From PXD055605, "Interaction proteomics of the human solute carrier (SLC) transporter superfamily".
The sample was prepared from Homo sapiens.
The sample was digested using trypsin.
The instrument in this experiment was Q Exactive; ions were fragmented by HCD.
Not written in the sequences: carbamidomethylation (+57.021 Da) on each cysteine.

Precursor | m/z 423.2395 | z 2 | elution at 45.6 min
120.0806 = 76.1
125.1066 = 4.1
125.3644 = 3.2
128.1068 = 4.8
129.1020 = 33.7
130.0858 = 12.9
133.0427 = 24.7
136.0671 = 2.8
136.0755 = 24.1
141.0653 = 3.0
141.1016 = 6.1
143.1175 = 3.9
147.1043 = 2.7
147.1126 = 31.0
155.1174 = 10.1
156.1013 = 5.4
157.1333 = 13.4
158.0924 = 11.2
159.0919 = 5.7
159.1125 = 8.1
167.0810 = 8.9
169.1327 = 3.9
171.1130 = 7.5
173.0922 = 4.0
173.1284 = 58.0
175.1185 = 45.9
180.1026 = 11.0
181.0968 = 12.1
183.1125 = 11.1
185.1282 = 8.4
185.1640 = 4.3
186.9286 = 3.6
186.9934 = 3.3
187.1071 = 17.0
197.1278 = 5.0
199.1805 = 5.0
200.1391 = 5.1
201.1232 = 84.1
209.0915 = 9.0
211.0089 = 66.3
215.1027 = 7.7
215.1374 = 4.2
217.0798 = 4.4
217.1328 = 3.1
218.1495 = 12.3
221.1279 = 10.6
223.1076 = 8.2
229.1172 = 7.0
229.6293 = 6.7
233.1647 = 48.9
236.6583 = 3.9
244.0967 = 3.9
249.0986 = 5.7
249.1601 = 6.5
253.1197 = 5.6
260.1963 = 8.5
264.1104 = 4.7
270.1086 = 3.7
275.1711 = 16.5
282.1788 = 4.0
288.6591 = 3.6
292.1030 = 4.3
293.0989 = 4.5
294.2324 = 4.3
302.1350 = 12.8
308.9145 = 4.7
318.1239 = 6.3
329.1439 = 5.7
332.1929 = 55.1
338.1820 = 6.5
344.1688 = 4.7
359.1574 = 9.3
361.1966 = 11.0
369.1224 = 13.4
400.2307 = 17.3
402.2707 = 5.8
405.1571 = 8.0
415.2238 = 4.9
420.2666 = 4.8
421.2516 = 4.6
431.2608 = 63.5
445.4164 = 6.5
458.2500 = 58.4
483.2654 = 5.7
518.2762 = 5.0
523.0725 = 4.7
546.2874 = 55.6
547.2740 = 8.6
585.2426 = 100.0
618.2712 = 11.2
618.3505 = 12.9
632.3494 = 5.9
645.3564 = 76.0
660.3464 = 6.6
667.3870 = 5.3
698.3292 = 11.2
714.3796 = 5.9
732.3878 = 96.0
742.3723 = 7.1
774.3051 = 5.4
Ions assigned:
147.11 y1 +K
218.15 y2 +A
275.17 y3 +G
332.19 y4 +G
431.26 y5 +V
546.29 y6 +D
645.36 y7 +V
732.39 y8 +S
201.12 b2 +LS
129.10 y1-H2O
130.09 y1-NH3
200.14 y2-H2O
714.38 y8-H2O
183.11 b2-H2O
282.18 b3-H2O
173.13 a2
302.14 int. SVD
329.14 int. DVGG
Leading candidate: LSVDVGGAK
Estimated probability: 0.99
Molecular formula: C36H64N10O13
Theoretical neutral mass: 844.4654 Da
From protein: Proton-coupled zinc antiporter SLC30A5 (SLC30A5, Q8TAD4)
Position in protein: 227-235
Organism: Homo sapiens
Neutral mass: 844.464 Da
Order taken from the database: none